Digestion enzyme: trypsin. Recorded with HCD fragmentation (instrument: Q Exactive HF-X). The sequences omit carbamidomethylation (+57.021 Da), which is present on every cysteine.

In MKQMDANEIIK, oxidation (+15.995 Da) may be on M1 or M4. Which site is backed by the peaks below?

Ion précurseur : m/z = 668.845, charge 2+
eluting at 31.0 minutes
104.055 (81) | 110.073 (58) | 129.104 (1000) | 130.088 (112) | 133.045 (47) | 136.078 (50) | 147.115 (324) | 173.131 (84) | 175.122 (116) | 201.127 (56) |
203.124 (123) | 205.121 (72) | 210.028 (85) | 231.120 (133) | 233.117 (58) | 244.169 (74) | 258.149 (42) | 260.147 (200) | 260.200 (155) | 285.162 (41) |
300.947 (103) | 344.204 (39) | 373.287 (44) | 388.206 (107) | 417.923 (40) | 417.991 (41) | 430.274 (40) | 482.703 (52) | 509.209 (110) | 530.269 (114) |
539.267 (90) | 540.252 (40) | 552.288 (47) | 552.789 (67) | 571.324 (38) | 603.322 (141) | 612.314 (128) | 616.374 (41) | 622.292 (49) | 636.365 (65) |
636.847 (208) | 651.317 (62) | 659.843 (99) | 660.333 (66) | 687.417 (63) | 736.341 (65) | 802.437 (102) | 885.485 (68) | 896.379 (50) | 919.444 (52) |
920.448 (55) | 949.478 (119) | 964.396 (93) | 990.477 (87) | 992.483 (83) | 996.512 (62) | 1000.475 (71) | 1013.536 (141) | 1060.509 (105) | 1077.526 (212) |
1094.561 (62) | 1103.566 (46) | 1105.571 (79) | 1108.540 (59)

It is on M4, making the peptide MKQM(ox)DANEIIK. Compatible with b2 at 260.147, y10 2+ at 603.322 and y9 at 1077.526: M4. Not compatible: M1.

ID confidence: 99%
Identified fragments: 147.115 [y1], 260.200 [y2], 373.287 [y3], 616.374 [y5], 687.417 [y6], 344.204 [y6 2+], 802.437 [y7], 949.478 [y8], 1077.526 [y9], 539.267 [y9 2+], 603.322 [y10 2+], 260.147 [b2], 388.206 [b3], 964.396 [b8], 482.703 [b8 2+], 129.104 [y1-H2O], 130.088 [y1-NH3], 885.485 [y8-CH4SO], 1013.536 [y9-CH4SO], 1060.509 [y9-NH3], 530.269 [y9-H2O 2+], 571.324 [y10-CH4SO 2+], 659.843 [precursor-H2O 2+], 660.333 [precursor-NH3 2+], 104.055 [immonium M]